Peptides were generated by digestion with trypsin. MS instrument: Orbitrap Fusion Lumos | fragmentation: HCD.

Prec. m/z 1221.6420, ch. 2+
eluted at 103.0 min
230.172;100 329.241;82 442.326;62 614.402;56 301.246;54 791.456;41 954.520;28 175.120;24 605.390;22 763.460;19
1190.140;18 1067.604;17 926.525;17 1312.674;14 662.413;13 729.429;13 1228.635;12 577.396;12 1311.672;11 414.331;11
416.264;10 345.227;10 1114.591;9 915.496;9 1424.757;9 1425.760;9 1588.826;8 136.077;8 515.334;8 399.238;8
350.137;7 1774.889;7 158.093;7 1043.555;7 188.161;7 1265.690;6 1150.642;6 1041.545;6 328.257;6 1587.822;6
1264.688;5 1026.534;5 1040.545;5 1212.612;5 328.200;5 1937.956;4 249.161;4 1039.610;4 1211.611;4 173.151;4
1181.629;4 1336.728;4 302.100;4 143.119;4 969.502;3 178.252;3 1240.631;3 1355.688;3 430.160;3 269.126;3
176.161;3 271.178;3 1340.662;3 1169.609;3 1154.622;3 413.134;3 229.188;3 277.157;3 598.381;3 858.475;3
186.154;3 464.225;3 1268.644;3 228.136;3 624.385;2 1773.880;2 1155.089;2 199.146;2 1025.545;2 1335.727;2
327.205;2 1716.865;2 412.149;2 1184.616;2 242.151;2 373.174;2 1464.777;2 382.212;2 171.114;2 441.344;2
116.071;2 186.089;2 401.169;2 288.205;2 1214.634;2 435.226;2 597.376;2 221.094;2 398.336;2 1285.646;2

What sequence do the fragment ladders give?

With m/z 1221.6420 and charge 2+, the precursor has a neutral mass of 2441.269 Da.

y ladder, starting at 19.018 for water plus a proton, read from the C-terminus:
y1 175.120: +156.102 = R
y2 288.205: +113.085 = L/I
y3 345.227: +57.022 = G
y4 416.264: +71.037 = A
y5 515.334: +99.070 = V
y6 614.402: +99.068 = V
y7 729.429: +115.027 = D
y8 858.475: +129.046 = E
y9 915.496: +57.021 = G
y10 1043.555: +128.059 = Q
y11 1114.591: +71.036 = A
y12 1228.635: +114.044 = N
Subtract the last y ion from the whole peptide (MH+): 1213.64 = a gap of unknown composition

Take a proton (1.007) as the start and read the b series from the N-terminus:
b1 329.241: +328.234 = V with the terminal +229.16
b2 442.326: +113.085 = L/I
b3 605.390: +163.064 = Y
b4 662.413: +57.023 = G
b5 791.456: +129.043 = E
b6 954.520: +163.064 = Y
b7 1067.604: +113.084 = L/I
b8 1214.634: +147.030 = M(+15.99)

We match the spectrum to (tmt)-VLYGEYLM(ox)NAQGEDVVAGIR, calculated mass 2441.246 Da. Caveat: nothing in these steps tells L from I.

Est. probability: 99%
Assignments: y1 = 175.120, y2 = 288.205, y3 = 345.227, y4 = 416.264, y5 = 515.334, y6 = 614.402, y7 = 729.429, y8 = 858.475, y9 = 915.496, y10 = 1043.555, y11 = 1114.591, y12 = 1228.635, b1 = 329.241, b2 = 442.326, b3 = 605.390, b4 = 662.413, b5 = 791.456, b6 = 954.520, b7 = 1067.604, b8 = 1214.634, y1-NH3 = 158.093, y2-NH3 = 271.178, y3-NH3 = 328.200, y4-NH3 = 399.238, y6-NH3 = 597.376, y10-H2O = 1025.545, y10-NH3 = 1026.534, y12-NH3 = 1211.611, y13-CH4SO = 1311.672, y14-CH4SO = 1424.757, y15-CH4SO = 1587.822, y16-CH4SO = 1716.865, y17-CH4SO = 1773.880, b8-CH4SO = 1150.642, b9-CH4SO = 1264.688, b10-CH4SO = 1335.727, a1 = 301.246, a2 = 414.331, a3 = 577.396, a5 = 763.460, a6 = 926.525, a7 = 1039.610, VA-CO internal = 143.119, VA internal = 171.114, NA internal = 186.089, VV internal = 199.146, YG internal = 221.094, VAG internal = 228.136, AGI internal = 242.151, LY-CO internal = 249.161, LY internal = 277.157, GED internal = 302.100, VVAG internal = 327.205, YGE internal = 350.137, GEDV internal = 401.169, QGED internal = 430.160, imm Y = 136.077, intact tag = 230.172, y12-NH3 M+1 = 1212.612, b9-CH4SO M+1 = 1265.690, y13-CH4SO M+1 = 1312.674, b10-CH4SO M+1 = 1336.728, y14-CH4SO M+1 = 1425.760, y15-CH4SO M+1 = 1588.826